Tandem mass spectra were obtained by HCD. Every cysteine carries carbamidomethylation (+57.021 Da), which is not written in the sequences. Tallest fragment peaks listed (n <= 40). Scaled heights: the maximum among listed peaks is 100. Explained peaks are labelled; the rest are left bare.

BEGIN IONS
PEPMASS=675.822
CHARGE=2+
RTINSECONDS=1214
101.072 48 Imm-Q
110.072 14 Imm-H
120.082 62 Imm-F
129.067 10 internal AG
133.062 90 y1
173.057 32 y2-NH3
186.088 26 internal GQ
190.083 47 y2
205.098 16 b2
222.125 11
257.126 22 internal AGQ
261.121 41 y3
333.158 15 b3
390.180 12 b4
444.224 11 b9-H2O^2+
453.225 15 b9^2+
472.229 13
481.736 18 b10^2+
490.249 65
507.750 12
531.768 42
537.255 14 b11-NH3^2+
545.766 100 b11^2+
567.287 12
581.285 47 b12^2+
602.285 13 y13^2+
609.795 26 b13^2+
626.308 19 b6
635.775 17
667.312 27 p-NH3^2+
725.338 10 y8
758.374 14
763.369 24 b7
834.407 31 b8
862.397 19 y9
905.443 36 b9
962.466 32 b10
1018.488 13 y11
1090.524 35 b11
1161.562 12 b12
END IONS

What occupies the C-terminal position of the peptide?
It is asparagine (N).

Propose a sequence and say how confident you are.
1. FGQGVHHAAGQAGN: confident

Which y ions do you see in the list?
y1, y2, y3, y8, y9, y11 and y13.